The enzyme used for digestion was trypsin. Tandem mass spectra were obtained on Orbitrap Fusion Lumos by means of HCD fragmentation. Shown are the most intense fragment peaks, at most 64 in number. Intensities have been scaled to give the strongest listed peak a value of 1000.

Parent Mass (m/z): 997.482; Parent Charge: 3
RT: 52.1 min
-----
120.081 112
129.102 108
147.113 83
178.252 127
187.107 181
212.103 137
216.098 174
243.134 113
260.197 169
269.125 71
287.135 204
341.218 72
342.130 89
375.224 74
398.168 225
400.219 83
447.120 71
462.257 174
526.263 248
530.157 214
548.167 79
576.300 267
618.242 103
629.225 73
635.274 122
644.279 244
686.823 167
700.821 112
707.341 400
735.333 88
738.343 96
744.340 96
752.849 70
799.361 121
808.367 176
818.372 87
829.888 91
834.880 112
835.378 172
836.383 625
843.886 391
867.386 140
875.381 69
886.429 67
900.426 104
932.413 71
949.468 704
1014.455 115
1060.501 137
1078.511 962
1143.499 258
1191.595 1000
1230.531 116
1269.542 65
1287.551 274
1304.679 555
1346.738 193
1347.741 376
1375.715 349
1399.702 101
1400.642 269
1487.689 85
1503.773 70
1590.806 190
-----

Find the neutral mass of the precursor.
The value is 2989.424 Da, the product of (m/z − 1.00728) and 3.

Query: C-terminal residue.
K, lysine.

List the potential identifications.
PNGEKPDEFESGISQALLELEMNSDLK
Certainty: 99%

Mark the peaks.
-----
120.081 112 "imm(F)"
129.102 108 "y1-H2O"
147.113 83 "y1"
178.252 127 "none"
187.107 181 "none"
212.103 137 "b2"
216.098 174 "int. SQ"
243.134 113 "int. LE"
260.197 169 "y2"
269.125 71 "b3"
287.135 204 "int. SQA"
341.218 72 "none"
342.130 89 "int. PDE"
375.224 74 "y3"
398.168 225 "b4"
400.219 83 "int. ISQA"
447.120 71 "none"
462.257 174 "y4"
526.263 248 "b5"
530.157 214 "none"
548.167 79 "none"
576.300 267 "y5"
618.242 103 "int. PDEFE"
629.225 73 "none"
635.274 122 "b12-H2O++"
644.279 244 "b12++"
686.823 167 "none"
700.821 112 "b13++"
707.341 400 "y6"
735.333 88 "b14-H2O++"
738.343 96 "b7"
744.340 96 "b14++"
752.849 70 "none"
799.361 121 "b15-H2O++"
808.367 176 "b15++"
818.372 87 "y7-H2O"
829.888 91 "none"
834.880 112 "b16-H2O++"
835.378 172 "b16-NH3++"
836.383 625 "y7"
843.886 391 "b16++"
867.386 140 "b8"
875.381 69 "none"
886.429 67 "none"
900.426 104 "b17++"
932.413 71 "none"
949.468 704 "y8"
1014.455 115 "b9"
1060.501 137 "y9-H2O"
1078.511 962 "y9"
1143.499 258 "b10"
1191.595 1000 "y10"
1230.531 116 "b11"
1269.542 65 "b12-H2O"
1287.551 274 "b12"
1304.679 555 "y11"
1346.738 193 "none"
1347.741 376 "none"
1375.715 349 "y12"
1399.702 101 "none"
1400.642 269 "b13"
1487.689 85 "none"
1503.773 70 "y13"
1590.806 190 "y14"
-----